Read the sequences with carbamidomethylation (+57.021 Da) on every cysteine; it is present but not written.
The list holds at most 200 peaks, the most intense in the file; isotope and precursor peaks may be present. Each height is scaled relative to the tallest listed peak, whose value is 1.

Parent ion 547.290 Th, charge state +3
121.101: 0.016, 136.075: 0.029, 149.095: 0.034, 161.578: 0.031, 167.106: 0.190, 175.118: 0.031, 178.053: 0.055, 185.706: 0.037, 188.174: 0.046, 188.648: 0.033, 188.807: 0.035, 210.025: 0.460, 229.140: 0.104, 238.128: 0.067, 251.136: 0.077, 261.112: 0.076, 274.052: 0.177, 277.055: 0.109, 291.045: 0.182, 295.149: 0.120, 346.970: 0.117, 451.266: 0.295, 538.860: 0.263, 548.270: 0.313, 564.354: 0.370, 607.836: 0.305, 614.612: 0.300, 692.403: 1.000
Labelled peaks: y1 +R at 175.12; y3 +LY at 451.27; y4 +L at 564.35; y5 +Q at 692.40; immonium Y at 136.08
Candidate peptides:
- YRPGSASASAQLLYR - fairly high, 90%
PTMs: none
Chemical formula: C72H114N22O22
Monoisotopic mass: 1638.8478 Da
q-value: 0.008
Taxon: Clavibacter nebraskensis

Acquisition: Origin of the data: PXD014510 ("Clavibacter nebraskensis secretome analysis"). The material is from Clavibacter nebraskensis NCPPB 2581. Proteins were cut into peptides with trypsin. The spectra were recorded on Q Exactive.